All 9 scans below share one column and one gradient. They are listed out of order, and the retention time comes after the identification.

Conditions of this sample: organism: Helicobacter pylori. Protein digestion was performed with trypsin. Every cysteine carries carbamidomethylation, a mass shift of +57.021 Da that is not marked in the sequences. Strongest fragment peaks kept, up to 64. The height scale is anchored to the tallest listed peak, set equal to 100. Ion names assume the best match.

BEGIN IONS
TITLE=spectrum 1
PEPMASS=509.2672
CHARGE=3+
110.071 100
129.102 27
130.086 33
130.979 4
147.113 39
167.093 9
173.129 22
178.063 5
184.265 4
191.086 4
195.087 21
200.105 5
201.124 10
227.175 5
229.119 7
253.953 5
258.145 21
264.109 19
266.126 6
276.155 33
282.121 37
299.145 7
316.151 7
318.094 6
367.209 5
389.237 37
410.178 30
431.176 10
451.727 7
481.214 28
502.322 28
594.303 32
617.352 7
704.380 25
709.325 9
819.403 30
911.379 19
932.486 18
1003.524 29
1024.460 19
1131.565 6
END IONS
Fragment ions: 110.07 -> H immonium, 129.10 -> y1-H2O, 130.09 -> y1-NH3, 147.11 -> y1, 167.09 -> GH-CO internal, 173.13 -> a2, 195.09 -> GH internal, 201.12 -> b2, 227.18 -> IL internal, 229.12 -> LD internal, 258.15 -> b3, 264.11 -> SGH-H2O internal, 266.13 -> HQ internal, 276.16 -> y2, 282.12 -> SGH internal, 316.15 -> LDS internal, 318.09 -> DSD internal, 389.24 -> y3, 410.18 -> SGHQ internal, 431.18 -> LDSD internal, 502.32 -> y4, 594.30 -> b6, 617.35 -> y5, 704.38 -> y6, 819.40 -> y7, 932.49 -> y8, 1003.52 -> y9, 1024.46 -> b10
Possible sequences:
1. ISGHQALDSDILEK (confident, 99%)
RT: 112.9 min

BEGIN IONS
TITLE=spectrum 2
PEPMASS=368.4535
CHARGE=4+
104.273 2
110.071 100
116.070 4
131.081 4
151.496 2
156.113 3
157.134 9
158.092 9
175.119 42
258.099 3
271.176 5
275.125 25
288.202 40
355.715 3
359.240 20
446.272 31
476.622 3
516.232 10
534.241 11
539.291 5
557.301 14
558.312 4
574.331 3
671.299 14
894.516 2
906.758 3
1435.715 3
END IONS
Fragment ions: 110.07 -> H immonium, 158.09 -> y1-NH3, 175.12 -> y1, 271.18 -> y2-NH3, 275.13 -> b2, 288.20 -> y2, 359.24 -> y3, 446.27 -> y4, 516.23 -> b5-H2O, 534.24 -> b5, 557.30 -> y5-NH3, 574.33 -> y5, 671.30 -> b6
Possible sequences:
1. HHSATHLLQSALR (confident, 99%)
RT: 40.1 min

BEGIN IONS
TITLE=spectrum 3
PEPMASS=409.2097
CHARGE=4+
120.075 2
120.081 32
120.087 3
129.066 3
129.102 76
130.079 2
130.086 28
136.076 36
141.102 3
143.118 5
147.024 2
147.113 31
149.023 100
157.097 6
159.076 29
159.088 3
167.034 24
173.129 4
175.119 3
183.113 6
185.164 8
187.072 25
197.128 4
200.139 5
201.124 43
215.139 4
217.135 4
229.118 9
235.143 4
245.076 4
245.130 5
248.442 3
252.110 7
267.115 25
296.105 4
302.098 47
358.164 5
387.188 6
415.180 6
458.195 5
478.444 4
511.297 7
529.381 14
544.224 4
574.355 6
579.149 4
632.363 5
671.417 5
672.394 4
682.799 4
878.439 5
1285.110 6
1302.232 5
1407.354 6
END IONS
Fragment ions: 129.10 -> y1-H2O, 130.09 -> y1-NH3, 147.11 -> y1, 159.08 -> a2, 187.07 -> b2, 302.10 -> b3, 387.19 -> a4, 415.18 -> b4, 511.30 -> y4, 544.22 -> b5, 878.44 -> y7
Possible sequences:
1. DADIEIVETHHNLK (confident, 99%)
RT: 100.6 min

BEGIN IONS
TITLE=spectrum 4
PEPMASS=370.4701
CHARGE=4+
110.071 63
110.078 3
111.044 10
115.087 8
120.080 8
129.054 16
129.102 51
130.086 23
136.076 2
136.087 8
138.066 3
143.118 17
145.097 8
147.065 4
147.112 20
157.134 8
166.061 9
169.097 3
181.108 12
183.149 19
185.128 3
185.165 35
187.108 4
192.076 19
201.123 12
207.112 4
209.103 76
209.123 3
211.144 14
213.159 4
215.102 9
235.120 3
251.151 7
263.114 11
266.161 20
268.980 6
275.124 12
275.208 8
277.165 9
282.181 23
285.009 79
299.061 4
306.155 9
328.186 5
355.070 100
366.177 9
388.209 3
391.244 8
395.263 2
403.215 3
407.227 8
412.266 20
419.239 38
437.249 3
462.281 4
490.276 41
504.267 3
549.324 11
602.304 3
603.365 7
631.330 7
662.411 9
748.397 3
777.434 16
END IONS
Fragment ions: 110.07 -> H immonium, 129.10 -> y1-H2O, 130.09 -> y1-NH3, 147.11 -> y1, 181.11 -> a2, 209.10 -> b2, 275.21 -> y2, 282.18 -> PLA internal, 306.16 -> b3, 328.19 -> LVD internal, 366.18 -> DLH internal, 388.21 -> LHH internal, 391.24 -> a4, 395.26 -> PLAL internal, 412.27 -> y3, 419.24 -> b4, 462.28 -> a5, 490.28 -> b5, 549.32 -> y4, 603.37 -> b6, 662.41 -> y5, 777.43 -> y6
Possible sequences:
1. AHPLALVDLHHKK (confident, 99%)
RT: 33.1 min

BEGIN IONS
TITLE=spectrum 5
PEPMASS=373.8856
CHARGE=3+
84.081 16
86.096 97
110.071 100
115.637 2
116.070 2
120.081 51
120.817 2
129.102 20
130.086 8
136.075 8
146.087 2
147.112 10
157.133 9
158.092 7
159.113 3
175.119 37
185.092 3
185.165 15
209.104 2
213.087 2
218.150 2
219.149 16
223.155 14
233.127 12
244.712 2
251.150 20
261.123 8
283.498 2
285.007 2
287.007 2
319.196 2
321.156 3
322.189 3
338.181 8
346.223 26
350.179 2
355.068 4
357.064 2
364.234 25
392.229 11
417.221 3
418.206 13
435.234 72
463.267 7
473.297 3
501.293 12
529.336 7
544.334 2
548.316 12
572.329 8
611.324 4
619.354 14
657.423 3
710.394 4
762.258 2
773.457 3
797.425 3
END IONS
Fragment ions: 86.10 -> L/I immonium, 110.07 -> H immonium, 136.08 -> Y immonium, 158.09 -> y1-NH3, 175.12 -> y1, 209.10 -> HA internal, 223.16 -> a2, 233.13 -> PY-CO internal, 251.15 -> b2, 261.12 -> PY internal, 321.16 -> y2-NH3, 322.19 -> LHA internal, 338.18 -> y2, 346.22 -> b3-H2O, 364.23 -> b3, 417.22 -> y3-H2O, 418.21 -> y3-NH3, 435.23 -> y3, 473.30 -> a4, 501.29 -> b4, 544.33 -> a5, 548.32 -> y4, 572.33 -> b5, 619.35 -> y5
Possible sequences:
1. HILHALPYR (confident, 99%)
RT: 56.0 min

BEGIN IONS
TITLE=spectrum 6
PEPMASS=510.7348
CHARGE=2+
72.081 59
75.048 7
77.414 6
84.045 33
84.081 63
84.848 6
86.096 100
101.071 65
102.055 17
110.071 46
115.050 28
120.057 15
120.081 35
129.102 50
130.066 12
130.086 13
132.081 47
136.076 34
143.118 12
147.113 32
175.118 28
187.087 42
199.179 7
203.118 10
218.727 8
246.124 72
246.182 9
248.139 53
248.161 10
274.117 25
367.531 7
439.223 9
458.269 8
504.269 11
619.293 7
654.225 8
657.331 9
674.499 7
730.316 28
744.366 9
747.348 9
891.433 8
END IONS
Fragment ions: 72.08 -> V immonium, 84.05 -> E-H2O immonium, 84.08 -> K-NH3 immonium, 101.07 -> Q immonium, 102.06 -> E immonium, 129.10 -> y1-H2O, 130.09 -> y1-NH3, 147.11 -> y1, 246.12 -> a2, 246.18 -> y2, 274.12 -> b2, 504.27 -> y4, 619.29 -> y5, 730.32 -> y6-NH3, 747.35 -> y6
Possible sequences:
1. SWQDEEVK (confident, 99%)
RT: 53.1 min

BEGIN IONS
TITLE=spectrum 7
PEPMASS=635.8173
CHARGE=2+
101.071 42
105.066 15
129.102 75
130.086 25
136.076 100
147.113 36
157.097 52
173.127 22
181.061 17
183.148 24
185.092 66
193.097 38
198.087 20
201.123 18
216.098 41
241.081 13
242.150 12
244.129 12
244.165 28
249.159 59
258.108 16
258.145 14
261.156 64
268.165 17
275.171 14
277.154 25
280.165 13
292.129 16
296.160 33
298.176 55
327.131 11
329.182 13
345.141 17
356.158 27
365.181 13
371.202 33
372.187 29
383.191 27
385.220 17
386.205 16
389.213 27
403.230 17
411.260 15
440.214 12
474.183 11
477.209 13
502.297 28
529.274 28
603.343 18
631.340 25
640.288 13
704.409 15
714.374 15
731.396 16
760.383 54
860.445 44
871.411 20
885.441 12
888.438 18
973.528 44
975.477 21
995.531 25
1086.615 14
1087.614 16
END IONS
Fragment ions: 101.07 -> Q immonium, 129.10 -> y1-H2O, 130.09 -> y1-NH3, 147.11 -> y1, 244.13 -> y2-NH3, 261.16 -> y2, 268.17 -> a3, 296.16 -> b3, 327.13 -> SQE-H2O internal, 329.18 -> LSQ internal, 345.14 -> SQE internal, 365.18 -> b4-H2O, 371.20 -> y3-H2O, 372.19 -> y3-NH3, 383.19 -> b4, 389.21 -> y3, 474.18 -> SQEE internal, 502.30 -> y4, 631.34 -> y5, 640.29 -> b6, 760.38 -> y6, 871.41 -> y7-NH3, 888.44 -> y7, 975.48 -> y8
Possible sequences:
1. (-17.03)-QALSQEEIQNK (confident, 99%)
Likely co-fragmented peptide: SPILEQSIQQK (2+, m/z 635.85): 185.09 -> b2, 275.17 -> y2, 298.18 -> b3, 403.23 -> y3, 411.26 -> b4, 603.34 -> y5, 860.45 -> y7, 973.53 -> y8, 1086.62 -> y9
RT: 87.3 min

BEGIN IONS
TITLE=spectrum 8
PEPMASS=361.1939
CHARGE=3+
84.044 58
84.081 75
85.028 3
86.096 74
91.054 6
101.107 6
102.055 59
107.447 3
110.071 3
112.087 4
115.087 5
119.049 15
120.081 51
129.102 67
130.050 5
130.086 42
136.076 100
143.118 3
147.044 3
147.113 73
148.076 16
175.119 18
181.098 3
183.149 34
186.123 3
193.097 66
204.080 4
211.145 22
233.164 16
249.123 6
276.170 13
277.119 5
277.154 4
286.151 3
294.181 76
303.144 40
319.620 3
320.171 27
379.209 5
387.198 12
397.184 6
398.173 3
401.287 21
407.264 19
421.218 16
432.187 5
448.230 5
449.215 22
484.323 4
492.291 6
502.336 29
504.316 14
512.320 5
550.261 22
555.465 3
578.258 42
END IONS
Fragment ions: 84.04 -> E-H2O immonium, 84.08 -> K-NH3 immonium, 86.10 -> L/I immonium, 101.11 -> K immonium, 102.06 -> E immonium, 112.09 -> R-NH3 immonium, 120.08 -> F immonium, 129.10 -> y1-H2O, 130.09 -> y1-NH3, 136.08 -> Y immonium, 147.11 -> y1, 183.15 -> PI-CO internal, 211.15 -> PI internal, 276.17 -> y2-H2O, 277.15 -> y2-NH3, 286.15 -> RE internal, 294.18 -> y2, 303.14 -> b2-NH3, 320.17 -> b2, 407.26 -> y3, 421.22 -> a3, 432.19 -> b3-NH3, 449.22 -> b3, 504.32 -> y4, 550.26 -> a4, 578.26 -> b4
Possible sequences:
1. YREEPIFK (confident, 99%)
RT: 64.4 min

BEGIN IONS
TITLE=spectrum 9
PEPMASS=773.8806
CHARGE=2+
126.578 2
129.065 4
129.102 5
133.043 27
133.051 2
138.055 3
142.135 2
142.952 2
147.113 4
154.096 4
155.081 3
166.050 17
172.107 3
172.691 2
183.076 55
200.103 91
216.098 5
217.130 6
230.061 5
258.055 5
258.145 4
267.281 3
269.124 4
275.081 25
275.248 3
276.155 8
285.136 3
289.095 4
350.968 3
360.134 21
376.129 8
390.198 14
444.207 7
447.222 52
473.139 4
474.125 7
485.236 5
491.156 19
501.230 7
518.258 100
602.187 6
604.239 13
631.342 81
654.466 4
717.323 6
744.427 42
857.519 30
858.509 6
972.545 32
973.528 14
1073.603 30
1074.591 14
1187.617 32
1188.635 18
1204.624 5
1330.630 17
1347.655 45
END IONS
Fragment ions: 129.07 -> AG internal, 129.10 -> y1-H2O, 133.04 -> C(cam) immonium, 147.11 -> y1, 172.11 -> a2, 183.08 -> b2-NH3, 200.10 -> b2, 216.10 -> NT internal, 258.15 -> y2-H2O, 275.08 -> CN internal, 276.16 -> y2, 289.10 -> QC internal, 360.13 -> b3, 376.13 -> CNT internal, 390.20 -> y3, 444.21 -> NTDL internal, 447.22 -> y4, 491.16 -> CNTD internal, 501.23 -> y5-NH3, 518.26 -> y5, 631.34 -> y6, 744.43 -> y7, 857.52 -> y8, 972.55 -> y9, 1187.62 -> y11, 1330.63 -> y12-NH3, 1347.66 -> y12
Possible sequences:
1. AQCNTDLIIAGNEK (confident, 99%)
RT: 100.6 min